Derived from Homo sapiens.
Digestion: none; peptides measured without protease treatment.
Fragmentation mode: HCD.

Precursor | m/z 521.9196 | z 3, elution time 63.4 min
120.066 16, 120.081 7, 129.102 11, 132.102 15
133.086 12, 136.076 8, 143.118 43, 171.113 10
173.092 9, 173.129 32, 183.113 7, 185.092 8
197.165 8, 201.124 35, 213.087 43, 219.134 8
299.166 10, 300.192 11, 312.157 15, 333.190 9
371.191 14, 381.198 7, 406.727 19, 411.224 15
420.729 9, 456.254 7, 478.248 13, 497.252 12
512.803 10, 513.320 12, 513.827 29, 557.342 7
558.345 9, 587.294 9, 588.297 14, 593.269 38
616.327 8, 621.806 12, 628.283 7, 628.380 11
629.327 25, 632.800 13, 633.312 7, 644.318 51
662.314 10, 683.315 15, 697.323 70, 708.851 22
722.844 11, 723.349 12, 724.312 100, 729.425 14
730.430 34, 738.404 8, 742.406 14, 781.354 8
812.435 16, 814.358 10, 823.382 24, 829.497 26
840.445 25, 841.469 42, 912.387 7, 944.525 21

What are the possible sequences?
{"GLERMGPVMDRMAT": "99%"}

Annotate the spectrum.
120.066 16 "y1", 120.081 7 "unassigned", 129.102 11 "unassigned", 132.102 15 "unassigned"
133.086 12 "unassigned", 136.076 8 "unassigned", 143.118 43 "a2", 171.113 10 "b2"
173.092 9 "y2-H2O", 173.129 32 "unassigned", 183.113 7 "unassigned", 185.092 8 "unassigned"
197.165 8 "unassigned", 201.124 35 "unassigned", 213.087 43 "unassigned", 219.134 8 "unassigned"
299.166 10 "unassigned", 300.192 11 "unassigned", 312.157 15 "unassigned", 333.190 9 "unassigned"
371.191 14 "b7²⁺", 381.198 7 "unassigned", 406.727 19 "unassigned", 411.224 15 "unassigned"
420.729 9 "b8²⁺", 456.254 7 "b4", 478.248 13 "y4", 497.252 12 "unassigned"
512.803 10 "unassigned", 513.320 12 "unassigned", 513.827 29 "unassigned", 557.342 7 "unassigned"
558.345 9 "unassigned", 587.294 9 "b5", 588.297 14 "unassigned", 593.269 38 "y5"
616.327 8 "a6", 621.806 12 "b11²⁺", 628.283 7 "unassigned", 628.380 11 "unassigned"
629.327 25 "unassigned", 632.800 13 "y11²⁺", 633.312 7 "unassigned", 644.318 51 "b6"
662.314 10 "unassigned", 683.315 15 "unassigned", 697.323 70 "y12²⁺", 708.851 22 "unassigned"
722.844 11 "b13²⁺", 723.349 12 "b7-H2O", 724.312 100 "y6", 729.425 14 "unassigned"
730.430 34 "unassigned", 738.404 8 "unassigned", 742.406 14 "unassigned", 781.354 8 "unassigned"
812.435 16 "unassigned", 814.358 10 "unassigned", 823.382 24 "y7", 829.497 26 "unassigned"
840.445 25 "b8", 841.469 42 "unassigned", 912.387 7 "unassigned", 944.525 21 "unassigned"